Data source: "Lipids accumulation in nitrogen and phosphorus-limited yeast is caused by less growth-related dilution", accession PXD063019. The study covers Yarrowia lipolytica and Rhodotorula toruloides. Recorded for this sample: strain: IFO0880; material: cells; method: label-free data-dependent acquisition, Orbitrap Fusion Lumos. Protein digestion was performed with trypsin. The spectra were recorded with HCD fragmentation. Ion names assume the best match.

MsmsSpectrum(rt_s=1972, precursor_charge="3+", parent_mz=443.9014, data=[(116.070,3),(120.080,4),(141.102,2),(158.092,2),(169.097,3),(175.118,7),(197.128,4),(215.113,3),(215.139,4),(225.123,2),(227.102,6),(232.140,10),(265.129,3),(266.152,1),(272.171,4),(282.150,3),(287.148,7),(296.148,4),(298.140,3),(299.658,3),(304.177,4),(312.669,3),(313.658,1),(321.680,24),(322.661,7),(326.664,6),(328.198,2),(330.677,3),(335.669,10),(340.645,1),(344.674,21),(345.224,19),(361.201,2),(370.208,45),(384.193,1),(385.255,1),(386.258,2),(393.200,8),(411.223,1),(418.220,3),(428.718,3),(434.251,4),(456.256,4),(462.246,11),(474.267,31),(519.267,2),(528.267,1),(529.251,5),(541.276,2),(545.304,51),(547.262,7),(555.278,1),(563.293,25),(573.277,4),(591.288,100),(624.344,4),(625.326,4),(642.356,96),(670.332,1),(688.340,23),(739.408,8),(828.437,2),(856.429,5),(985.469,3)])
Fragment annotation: 175.118 y1; 232.140 y2; 345.224 y3; 474.267 y4; 545.304 y5; 642.356 y6; 321.680 y6(2+); 739.408 y7; 370.208 y7(2+); 304.177 b2; 361.201 b3; 462.246 b4; 591.288 b5; 296.148 b5(2+); 688.340 b6; 344.674 b6(2+); 393.200 b7(2+); 856.429 b8; 428.718 b8(2+); 985.469 b9; 158.092 y1-NH3; 215.113 y2-NH3; 328.198 y3-NH3; 456.256 y4-H2O; 624.344 y6-H2O; 625.326 y6-NH3; 287.148 b2-NH3; 573.277 b5-H2O; 670.332 b6-H2O; 335.669 b6-H2O(2+); 384.193 b7-H2O(2+); 434.251 a4; 563.293 a5; 828.437 a8; 141.102 int(PA-CO); 169.097 int(PA); 227.102 int(EP); 298.140 int(PAE); 411.223 int(PAEL); 120.080 F immonium
Possible identities:
1. FRGTEPPAELGR, 99%
Precursor mass error: -1.0 ppm
Explained intensity: 89%
Cleavages seen: 10 of 11
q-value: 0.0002
Stretches of unproven order: F1-R2